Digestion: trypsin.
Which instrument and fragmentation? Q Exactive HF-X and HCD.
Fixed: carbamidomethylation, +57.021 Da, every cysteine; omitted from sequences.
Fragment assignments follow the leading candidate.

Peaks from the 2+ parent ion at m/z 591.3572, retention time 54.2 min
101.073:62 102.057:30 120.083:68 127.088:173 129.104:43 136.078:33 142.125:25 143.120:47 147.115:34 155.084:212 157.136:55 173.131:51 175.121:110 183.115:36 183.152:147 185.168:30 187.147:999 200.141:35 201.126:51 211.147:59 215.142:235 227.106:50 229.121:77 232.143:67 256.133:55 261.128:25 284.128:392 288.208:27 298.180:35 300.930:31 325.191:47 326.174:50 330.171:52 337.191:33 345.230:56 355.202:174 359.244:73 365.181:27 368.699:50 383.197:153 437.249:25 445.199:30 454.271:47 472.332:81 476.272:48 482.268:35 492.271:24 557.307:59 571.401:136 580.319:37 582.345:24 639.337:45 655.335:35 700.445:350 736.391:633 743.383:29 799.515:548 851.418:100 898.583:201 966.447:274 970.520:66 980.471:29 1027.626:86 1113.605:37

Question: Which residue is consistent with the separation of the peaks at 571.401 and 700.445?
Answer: They sit 129.044 apart, and that matches glutamate (E) (residue mass 129.043).

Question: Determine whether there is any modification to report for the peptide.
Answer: Negative.

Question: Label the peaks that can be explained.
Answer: 175.121 -> y1 +R | 288.208 -> y2 +I | 359.244 -> y3 +A | 472.332 -> y4 +L | 571.401 -> y5 +V | 700.445 -> y6 +E | 799.515 -> y7 +V | 898.583 -> y8 +V | 1027.626 -> y9 +E | 155.084 -> b2 +GP | 284.128 -> b3 +E | 383.197 -> b4 +V | 482.268 -> b5 +V | 127.088 -> a2 | 256.133 -> a3 | 355.202 -> a4 | 454.271 -> a5 | 582.345 -> precursor-18^2 | 326.174 -> internal-PEV | 102.057 -> imm E

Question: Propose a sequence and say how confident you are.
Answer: GPEVVEVLAIR
Conf.: 99%

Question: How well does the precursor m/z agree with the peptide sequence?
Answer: Theoretical m/z 591.3481; mass error +15.5 ppm.